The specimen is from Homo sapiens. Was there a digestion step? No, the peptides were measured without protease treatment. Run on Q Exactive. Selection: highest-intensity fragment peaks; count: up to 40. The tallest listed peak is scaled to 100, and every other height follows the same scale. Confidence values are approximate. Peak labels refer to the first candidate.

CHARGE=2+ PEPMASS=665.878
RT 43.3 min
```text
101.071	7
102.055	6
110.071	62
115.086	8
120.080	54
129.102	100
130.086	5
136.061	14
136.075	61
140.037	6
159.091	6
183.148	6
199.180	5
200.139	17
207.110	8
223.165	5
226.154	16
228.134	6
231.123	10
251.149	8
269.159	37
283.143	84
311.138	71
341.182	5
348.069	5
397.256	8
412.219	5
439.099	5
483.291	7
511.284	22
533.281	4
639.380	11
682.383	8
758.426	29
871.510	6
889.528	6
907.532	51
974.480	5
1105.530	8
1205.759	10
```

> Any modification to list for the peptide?
Modifications to report: none.

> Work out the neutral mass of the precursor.
Neutral mass: 1329.741 Da; formula: (m/z − 1.00728) × 2.

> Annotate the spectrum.
y2 +HL 269.159
y3 +K 397.256
y6 +DAV 682.383
y8 +PK 907.532
b2 +FY 311.138
y2-H2O 251.149
y8-H2O 889.528
a2 283.143
int PK 226.154
int PKD 341.182
int PKDA 412.219
int PKDAV 511.284
int PKDAVK 639.380
immonium H 110.071
immonium F 120.080
immonium Y 136.075

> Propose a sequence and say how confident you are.
FYLPKDAVKHL
Certainty: 0.99

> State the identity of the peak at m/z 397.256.
The annotation at m/z 397.256 is y3, which stands for the last 3 residues (KHL), charge 1+.

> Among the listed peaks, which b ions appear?
b2.

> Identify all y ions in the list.
y2, y3, y6 and y8.

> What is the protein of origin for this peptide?
Ras association domain-containing protein 1 (RASSF1, Q9NS23), residues 208 to 218.